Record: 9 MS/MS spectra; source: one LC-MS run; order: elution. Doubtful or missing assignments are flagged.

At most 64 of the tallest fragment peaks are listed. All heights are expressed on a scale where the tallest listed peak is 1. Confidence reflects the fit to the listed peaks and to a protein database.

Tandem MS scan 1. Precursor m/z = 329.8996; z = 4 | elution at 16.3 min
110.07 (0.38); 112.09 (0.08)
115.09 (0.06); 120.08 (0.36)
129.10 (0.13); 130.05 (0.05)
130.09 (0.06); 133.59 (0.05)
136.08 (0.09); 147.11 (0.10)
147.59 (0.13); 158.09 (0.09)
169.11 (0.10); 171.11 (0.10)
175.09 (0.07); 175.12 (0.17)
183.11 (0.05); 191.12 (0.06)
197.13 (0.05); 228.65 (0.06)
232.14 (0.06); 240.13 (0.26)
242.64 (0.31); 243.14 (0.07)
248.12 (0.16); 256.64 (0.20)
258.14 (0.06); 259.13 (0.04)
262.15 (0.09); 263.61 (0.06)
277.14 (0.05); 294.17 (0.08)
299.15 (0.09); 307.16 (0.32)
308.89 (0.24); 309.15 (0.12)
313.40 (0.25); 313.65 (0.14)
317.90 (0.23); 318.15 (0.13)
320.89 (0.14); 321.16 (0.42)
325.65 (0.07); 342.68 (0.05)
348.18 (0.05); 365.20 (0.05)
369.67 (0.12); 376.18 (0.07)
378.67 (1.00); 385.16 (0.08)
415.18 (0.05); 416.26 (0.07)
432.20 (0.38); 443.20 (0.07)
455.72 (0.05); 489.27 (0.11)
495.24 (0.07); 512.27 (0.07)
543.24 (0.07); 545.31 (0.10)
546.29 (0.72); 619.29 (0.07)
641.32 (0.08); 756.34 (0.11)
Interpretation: HRAFEDEMS[Dehydrated]GR
Assignment confidence: fairly high
Also possible: -
What each peak is: 110.07 -> imm(H), 112.09 -> imm(R-NH3), 120.08 -> imm(F), 147.59 -> b2++, 158.09 -> y1-NH3, 175.12 -> y1, 183.11 -> b3++, 232.14 -> y2, 256.64 -> b4++, 277.14 -> b2-NH3, 294.17 -> b2, 321.16 -> b5++, 348.18 -> b3-NH3, 365.20 -> b3, 369.67 -> b6-H2O++, 378.67 -> b6++, 415.18 -> y4-NH3, 432.20 -> y4, 443.20 -> b7++, 495.24 -> b4-NH3, 512.27 -> b4, 641.32 -> b5, 756.34 -> b6

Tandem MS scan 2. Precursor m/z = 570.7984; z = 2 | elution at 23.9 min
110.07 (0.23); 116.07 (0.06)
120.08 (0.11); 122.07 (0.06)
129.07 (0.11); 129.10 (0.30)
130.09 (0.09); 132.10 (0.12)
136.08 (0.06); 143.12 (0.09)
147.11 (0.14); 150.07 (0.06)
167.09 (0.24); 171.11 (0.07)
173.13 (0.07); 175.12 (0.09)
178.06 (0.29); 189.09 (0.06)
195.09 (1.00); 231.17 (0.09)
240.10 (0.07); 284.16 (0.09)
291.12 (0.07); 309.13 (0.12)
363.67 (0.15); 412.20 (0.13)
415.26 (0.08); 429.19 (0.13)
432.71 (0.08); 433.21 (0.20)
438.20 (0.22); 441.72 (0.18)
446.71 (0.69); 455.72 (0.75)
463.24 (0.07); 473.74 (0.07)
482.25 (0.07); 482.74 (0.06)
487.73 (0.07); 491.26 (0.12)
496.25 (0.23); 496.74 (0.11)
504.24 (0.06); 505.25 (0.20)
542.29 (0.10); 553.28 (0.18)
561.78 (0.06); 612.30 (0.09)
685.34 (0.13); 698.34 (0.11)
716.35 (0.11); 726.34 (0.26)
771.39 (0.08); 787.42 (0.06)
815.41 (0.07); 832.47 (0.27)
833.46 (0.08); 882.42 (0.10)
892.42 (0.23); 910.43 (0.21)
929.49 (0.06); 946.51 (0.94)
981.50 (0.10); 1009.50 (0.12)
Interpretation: GHNFRNPSVL
Assignment confidence: high
Also possible: -
What each peak is: 110.07 -> imm(H), 120.08 -> imm(F), 132.10 -> y1, 167.09 -> a2, 195.09 -> b2, 231.17 -> y2, 284.16 -> internal PSV, 291.12 -> b3-H2O, 309.13 -> b3, 363.67 -> b6++, 412.20 -> b7++, 415.26 -> y4, 446.71 -> b8-H2O++, 455.72 -> b8++, 496.25 -> b9-H2O++, 496.74 -> b9-NH3++, 505.25 -> b9++, 542.29 -> y9++, 612.30 -> b5, 726.34 -> b6, 832.47 -> y7, 892.42 -> b8-H2O, 910.43 -> b8, 929.49 -> y8-NH3, 946.51 -> y8, 981.50 -> a9, 1009.50 -> b9

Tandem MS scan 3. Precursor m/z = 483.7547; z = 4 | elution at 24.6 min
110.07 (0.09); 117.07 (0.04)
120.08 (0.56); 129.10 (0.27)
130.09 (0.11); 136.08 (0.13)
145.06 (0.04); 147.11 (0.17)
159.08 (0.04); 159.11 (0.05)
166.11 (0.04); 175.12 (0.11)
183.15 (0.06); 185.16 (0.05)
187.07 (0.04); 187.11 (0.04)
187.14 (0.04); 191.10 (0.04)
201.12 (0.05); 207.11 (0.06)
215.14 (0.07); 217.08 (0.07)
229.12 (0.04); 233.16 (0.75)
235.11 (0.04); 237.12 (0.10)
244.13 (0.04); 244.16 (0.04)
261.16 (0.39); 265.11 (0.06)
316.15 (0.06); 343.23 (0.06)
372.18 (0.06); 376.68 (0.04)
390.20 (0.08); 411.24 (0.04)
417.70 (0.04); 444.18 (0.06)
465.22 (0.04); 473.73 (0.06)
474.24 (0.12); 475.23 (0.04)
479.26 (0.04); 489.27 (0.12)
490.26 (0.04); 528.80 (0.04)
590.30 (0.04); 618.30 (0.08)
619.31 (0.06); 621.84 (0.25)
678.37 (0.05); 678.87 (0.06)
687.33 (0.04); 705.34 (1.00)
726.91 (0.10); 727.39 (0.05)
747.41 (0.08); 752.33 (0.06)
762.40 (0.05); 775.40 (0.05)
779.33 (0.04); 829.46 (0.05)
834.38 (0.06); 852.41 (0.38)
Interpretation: GSTYAPIGEVQKDDKPVK
Assignment confidence: high
Also possible: -
What each peak is: 117.07 -> a2, 129.10 -> y1-H2O, 130.09 -> y1-NH3, 136.08 -> imm(Y), 145.06 -> b2, 147.11 -> y1, 343.23 -> y3, 479.26 -> y8++, 528.80 -> y9++, 621.84 -> y11++, 678.37 -> y12++, 726.91 -> y13++, 829.46 -> y7

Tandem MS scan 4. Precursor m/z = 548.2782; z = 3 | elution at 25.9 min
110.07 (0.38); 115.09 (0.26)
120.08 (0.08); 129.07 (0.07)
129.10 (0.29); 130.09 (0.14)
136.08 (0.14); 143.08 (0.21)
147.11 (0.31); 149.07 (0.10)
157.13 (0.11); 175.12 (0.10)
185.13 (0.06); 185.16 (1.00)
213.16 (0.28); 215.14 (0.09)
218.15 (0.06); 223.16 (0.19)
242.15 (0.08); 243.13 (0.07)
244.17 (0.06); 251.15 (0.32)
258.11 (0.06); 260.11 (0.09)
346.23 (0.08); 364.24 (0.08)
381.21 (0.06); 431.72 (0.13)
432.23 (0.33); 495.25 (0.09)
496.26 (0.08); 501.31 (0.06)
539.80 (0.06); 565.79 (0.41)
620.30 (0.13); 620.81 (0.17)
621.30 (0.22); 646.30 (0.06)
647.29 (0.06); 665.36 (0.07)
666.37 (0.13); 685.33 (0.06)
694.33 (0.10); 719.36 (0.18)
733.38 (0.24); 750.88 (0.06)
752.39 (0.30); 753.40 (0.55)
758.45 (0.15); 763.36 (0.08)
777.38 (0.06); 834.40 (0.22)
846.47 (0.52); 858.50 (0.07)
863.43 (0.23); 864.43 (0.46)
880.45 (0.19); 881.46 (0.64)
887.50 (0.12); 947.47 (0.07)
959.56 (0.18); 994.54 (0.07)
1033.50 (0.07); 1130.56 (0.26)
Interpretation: AALEQE[Dehydrated]KESQQLMR
Assignment confidence: very low
Also possible: AALEQEKES[Dehydrated]QQLMR, very low; AALEQEKE[Dehydrated]SQQLMR, very low
Positional isomers that this scan does not fully resolve.
What each peak is (first sequence): 115.09 -> a2, 143.08 -> b2, 175.12 -> y1, 495.25 -> b5-H2O, 565.79 -> y9++, 620.81 -> y10-H2O++, 621.30 -> y10-NH3++, 685.33 -> y11-H2O++, 694.33 -> y11++, 750.88 -> y12++, 752.39 -> b7, 777.38 -> y13-H2O++, 1130.56 -> y9

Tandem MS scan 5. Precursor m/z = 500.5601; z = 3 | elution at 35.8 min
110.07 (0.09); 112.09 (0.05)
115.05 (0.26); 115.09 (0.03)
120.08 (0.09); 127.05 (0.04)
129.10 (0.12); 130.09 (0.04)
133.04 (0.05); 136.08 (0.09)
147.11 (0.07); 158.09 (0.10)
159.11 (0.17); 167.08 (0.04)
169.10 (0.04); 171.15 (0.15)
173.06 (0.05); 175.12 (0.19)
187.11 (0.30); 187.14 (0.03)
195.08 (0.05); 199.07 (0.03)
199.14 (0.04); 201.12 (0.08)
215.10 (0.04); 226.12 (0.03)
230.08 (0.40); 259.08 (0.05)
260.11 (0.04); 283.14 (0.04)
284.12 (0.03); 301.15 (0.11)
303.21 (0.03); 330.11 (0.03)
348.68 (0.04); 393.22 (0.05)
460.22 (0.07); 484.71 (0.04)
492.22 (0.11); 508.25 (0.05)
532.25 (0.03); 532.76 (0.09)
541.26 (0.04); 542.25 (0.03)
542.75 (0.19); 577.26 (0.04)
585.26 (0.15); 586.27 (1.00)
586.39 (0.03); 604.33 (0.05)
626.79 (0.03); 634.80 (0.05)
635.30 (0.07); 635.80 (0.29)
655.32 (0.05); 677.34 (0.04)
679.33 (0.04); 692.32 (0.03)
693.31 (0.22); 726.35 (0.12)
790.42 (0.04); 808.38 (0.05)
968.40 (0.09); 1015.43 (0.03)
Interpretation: GGDVSVC[Carbamidomethyl]EW[Oxidation]YRR
Assignment confidence: medium
Also possible: -
What each peak is: 112.09 -> imm(R-NH3), 115.05 -> b2, 133.04 -> imm(C(cam)), 136.08 -> imm(Y), 158.09 -> y1-NH3, 159.11 -> internal VS-CO, 169.10 -> internal VS-H2O, 173.06 -> internal GD, 175.12 -> y1, 187.11 -> internal VS, 215.10 -> internal DV, 230.08 -> b3, 260.11 -> internal VC[Carbamidomethyl], 348.68 -> y4++, 542.75 -> y7++, 577.26 -> y8-H2O++, 586.27 -> y8++, 626.79 -> y9-H2O++, 635.80 -> y9++, 679.33 -> y4-NH3, 693.31 -> y10++, 808.38 -> y5-NH3, 968.40 -> y6-NH3

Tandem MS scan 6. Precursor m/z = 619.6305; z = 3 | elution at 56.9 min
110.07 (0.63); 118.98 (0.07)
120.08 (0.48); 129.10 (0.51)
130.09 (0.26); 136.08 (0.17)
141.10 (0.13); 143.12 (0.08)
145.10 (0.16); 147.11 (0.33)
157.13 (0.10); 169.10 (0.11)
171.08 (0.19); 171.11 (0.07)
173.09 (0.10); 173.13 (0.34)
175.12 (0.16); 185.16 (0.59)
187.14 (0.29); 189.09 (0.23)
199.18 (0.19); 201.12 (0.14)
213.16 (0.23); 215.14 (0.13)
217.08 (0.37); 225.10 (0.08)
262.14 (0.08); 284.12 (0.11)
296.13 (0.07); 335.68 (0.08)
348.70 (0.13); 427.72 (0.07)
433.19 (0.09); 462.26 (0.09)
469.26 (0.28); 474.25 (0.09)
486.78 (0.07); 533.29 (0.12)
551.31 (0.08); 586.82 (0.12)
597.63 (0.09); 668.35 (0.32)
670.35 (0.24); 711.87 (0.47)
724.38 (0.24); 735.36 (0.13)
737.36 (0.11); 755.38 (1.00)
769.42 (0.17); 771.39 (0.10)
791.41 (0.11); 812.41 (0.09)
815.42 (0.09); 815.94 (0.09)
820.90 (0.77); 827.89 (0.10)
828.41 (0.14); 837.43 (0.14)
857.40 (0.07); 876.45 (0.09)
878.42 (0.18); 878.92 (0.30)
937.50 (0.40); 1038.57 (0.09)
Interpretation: TDMSSYAEALREVSAAR
Assignment confidence: high
Also possible: -
What each peak is: 136.08 -> imm(Y), 175.12 -> y1, 189.09 -> a2, 217.08 -> b2, 486.78 -> y9++, 551.31 -> y10++, 586.82 -> y11++, 668.35 -> y12++, 711.87 -> y13++, 755.38 -> y14++, 820.90 -> y15++, 878.42 -> y16++, 878.92 -> y16++ isotope

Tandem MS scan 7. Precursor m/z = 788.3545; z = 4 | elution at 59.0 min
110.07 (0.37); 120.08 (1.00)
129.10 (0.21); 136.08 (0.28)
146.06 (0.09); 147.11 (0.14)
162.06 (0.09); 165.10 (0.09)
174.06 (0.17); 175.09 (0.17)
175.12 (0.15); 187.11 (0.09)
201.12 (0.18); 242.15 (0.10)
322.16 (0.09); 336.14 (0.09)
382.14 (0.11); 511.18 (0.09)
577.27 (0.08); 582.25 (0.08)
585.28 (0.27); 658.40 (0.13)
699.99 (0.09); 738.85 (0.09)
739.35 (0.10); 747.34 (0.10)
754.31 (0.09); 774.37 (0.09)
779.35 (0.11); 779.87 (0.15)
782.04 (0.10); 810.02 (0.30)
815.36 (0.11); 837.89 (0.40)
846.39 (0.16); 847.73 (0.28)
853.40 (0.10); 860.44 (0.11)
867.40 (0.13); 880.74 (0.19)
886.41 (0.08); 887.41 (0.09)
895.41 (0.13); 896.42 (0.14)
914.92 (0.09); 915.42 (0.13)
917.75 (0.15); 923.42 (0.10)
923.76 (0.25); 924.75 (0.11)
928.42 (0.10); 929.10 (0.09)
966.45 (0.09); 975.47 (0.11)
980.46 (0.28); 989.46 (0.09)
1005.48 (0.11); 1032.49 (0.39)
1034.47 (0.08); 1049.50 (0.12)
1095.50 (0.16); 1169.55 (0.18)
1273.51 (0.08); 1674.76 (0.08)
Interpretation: AEEM[Oxidation]DTEDRPEASGVDTEPRSGGREANTK
Assignment confidence: very low
Also possible: VTKVNWMFSSGSHTEEETVLSYDSNM[Oxidation]R, very low
The evidence is split between these peptides.
What each peak is (first sequence): 129.10 -> y1-H2O, 147.11 -> y1

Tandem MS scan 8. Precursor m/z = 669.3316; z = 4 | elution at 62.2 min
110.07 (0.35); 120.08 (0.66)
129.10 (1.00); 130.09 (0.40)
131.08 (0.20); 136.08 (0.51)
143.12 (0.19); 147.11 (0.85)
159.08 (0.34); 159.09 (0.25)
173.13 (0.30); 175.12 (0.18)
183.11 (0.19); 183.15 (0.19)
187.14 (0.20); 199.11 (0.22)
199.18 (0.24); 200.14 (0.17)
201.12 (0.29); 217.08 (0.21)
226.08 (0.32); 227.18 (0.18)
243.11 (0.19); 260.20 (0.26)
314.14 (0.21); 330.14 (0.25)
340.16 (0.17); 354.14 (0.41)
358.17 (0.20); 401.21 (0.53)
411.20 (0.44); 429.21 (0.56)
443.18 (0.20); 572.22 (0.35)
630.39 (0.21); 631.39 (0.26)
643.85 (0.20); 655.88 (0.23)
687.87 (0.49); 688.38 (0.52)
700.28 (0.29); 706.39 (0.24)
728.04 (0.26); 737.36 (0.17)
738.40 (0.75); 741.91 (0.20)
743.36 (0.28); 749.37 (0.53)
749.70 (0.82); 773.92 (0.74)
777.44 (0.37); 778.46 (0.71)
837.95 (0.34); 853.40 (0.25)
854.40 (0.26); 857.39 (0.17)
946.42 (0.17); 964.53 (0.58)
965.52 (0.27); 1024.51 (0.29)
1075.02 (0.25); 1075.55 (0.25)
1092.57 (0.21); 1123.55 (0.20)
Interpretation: ASGGGVPTDEEQATGLEREIM[Oxidation]IAAQK
Assignment confidence: fairly high
Also possible: -
What each peak is: 129.10 -> y1-H2O, 130.09 -> y1-NH3, 131.08 -> a2, 147.11 -> y1, 159.08 -> b2, 314.14 -> internal PTD, 330.14 -> b5, 358.17 -> internal QATG, 401.21 -> a6, 411.20 -> b6-H2O, 429.21 -> b6, 443.18 -> internal PTDE, 572.22 -> internal PTDEE, 655.88 -> y12-CH4SO++, 687.87 -> y12++, 738.40 -> y13++, 741.91 -> y14-CH4SO++, 749.37 -> y20+++, 749.70 -> y20+++ isotope, 773.92 -> y14++, 837.95 -> y15++, 1024.51 -> y18++, 1075.02 -> y19++, 1123.55 -> y20++

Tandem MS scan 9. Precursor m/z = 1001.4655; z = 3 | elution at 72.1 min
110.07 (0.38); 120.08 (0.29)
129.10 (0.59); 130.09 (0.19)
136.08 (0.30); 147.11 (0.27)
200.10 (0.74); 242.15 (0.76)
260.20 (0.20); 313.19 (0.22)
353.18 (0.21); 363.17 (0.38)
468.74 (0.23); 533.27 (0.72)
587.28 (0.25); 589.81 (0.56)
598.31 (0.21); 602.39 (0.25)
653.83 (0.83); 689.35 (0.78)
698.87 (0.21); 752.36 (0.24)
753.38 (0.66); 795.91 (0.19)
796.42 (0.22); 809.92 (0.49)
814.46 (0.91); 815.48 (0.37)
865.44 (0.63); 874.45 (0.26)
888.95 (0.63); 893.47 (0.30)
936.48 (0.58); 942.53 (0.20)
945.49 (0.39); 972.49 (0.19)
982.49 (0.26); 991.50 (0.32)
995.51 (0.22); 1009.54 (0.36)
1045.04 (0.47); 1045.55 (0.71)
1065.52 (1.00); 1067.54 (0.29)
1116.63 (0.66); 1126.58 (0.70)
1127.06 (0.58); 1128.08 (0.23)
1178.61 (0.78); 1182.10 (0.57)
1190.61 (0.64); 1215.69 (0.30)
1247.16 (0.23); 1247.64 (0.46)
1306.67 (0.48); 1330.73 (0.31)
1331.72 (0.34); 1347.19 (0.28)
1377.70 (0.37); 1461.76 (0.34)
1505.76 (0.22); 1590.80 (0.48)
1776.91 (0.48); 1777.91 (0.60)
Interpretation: EIAIVHSDAEKEQEEEEQKQEM[Oxidation]EVK as its M+1 isotope
Assignment confidence: very low
Also possible: EIAIVHSDAEKEQEEEEQKQ[Deamidated]EM[Oxidation]EVK, very low; EIAIVHSDAEKEQ[Deamidated]EEEEQKQEM[Oxidation]EVK, very low; EIAIVHSDAEKEQEEEEQ[Deamidated]KQEM[Oxidation]EVK, very low
The 1 Da shift has two readings: isotope or deamidation.
What each peak is (first sequence): 110.07 -> imm(H), 129.10 -> y1-H2O, 130.09 -> y1-NH3, 147.11 -> y1, 468.74 -> b9++, 533.27 -> b10++, 865.44 -> b8, 936.48 -> b9, 1065.52 -> b10

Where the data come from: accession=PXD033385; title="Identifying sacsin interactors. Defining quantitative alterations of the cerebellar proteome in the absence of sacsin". Species in the dataset: Homo sapiens and Mus musculus. Experimental condition: strain: C57BL/6; material: cerebellum; genotype: Sacs knockout; extract: whole tissue lysate (8 M urea); method: Orbitrap Exploris 480. Protein digestion was performed with trypsin. How were the ions fragmented? By HCD.